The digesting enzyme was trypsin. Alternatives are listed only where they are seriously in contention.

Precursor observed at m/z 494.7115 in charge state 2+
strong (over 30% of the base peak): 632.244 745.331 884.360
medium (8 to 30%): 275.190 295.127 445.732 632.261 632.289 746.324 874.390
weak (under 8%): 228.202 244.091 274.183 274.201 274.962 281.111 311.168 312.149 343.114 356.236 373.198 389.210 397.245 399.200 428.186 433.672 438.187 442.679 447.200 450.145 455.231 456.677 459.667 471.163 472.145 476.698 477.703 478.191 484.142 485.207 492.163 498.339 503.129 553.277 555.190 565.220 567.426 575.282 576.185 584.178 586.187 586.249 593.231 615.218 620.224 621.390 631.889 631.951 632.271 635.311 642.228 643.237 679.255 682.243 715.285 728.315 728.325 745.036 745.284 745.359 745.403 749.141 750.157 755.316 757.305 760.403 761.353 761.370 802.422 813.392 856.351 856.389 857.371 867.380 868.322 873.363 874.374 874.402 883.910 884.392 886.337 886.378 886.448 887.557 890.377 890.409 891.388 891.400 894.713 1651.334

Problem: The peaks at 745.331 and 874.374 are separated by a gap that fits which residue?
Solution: The gap equals 129.043 and corresponds to glutamate (E), which has a residue mass of 129.043.

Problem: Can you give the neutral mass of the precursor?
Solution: 987.408 Da, found by subtracting 1.00728 from the m/z and multiplying the difference by 2.

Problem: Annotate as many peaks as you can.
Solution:
y2 +VR	274.18
y3 +D	389.21
y4 +Y[Phospho]	632.24
y5 +I	745.33
y6 +E	874.37
b2 +NE	244.09
y4-NH3	615.22
y5-NH3	728.32
y6-H2O	856.35
int. IY[Phospho]D	472.15

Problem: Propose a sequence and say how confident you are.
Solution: NEIY[Phospho]DVR
Confidence: 0.99